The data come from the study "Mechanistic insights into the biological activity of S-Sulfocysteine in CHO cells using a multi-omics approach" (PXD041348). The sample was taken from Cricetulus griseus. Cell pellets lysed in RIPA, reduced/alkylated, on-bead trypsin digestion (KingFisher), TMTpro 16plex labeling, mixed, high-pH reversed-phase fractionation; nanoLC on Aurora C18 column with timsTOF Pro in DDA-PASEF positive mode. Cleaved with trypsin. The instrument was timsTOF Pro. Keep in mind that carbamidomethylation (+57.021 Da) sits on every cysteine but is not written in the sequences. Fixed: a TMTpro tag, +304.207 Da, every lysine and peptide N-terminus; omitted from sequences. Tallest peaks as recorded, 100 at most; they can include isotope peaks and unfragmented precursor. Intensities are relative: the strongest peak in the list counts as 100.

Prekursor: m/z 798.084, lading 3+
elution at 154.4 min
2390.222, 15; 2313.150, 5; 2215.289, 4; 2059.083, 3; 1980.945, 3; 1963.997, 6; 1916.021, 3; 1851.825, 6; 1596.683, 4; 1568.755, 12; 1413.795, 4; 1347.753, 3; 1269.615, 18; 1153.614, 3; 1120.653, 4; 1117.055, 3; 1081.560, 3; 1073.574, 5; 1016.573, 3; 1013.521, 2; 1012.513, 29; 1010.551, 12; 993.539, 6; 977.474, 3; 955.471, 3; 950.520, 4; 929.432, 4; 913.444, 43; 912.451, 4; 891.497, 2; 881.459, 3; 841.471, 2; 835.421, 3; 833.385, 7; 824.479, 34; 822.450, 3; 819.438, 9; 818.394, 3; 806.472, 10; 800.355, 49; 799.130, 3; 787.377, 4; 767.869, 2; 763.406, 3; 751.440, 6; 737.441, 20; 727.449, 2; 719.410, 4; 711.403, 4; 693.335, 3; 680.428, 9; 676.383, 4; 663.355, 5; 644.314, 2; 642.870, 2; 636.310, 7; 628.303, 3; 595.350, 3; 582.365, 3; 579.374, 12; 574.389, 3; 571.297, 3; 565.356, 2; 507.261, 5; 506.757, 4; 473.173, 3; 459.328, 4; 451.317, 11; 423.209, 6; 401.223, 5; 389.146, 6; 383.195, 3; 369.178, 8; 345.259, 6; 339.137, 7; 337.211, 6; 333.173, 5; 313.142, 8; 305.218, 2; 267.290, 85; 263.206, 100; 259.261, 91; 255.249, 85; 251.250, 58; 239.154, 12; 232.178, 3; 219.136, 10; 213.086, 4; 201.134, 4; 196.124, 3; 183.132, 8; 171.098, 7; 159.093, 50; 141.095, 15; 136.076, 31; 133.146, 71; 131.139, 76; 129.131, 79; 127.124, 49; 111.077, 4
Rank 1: CYGDLVQELWSGTQK
Assignment confidence: 99%
Mods: only the fixed ones
Chemical formula: C94[13C]14H168N22[15N]4O32S
Calculated mass: 2391.2390 Da
Matched intensity: 45%
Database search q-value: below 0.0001
Measured neutral mass: 2391.230 Da
Order not shown by the fragments: C1-Y2, G3-D4, Q7-E8
Annotation: 129.131 = reporter; 131.139 = reporter; 133.146 = reporter; 159.093 = immonium W; 800.355 = b4; 127.124 = reporter; 913.444 = b5; 824.479 = y5; 136.076 = immonium Y; 1012.513 = b6; 737.441 = y4; 1269.615 = b8; 1010.551 = y6; 579.374 = y2; 1568.755 = b10; 451.317 = y1; 806.472 = y5-H2O; 680.428 = y3; 993.539 = y6-NH3; 628.303 = b2; 1013.521 = b6 isotope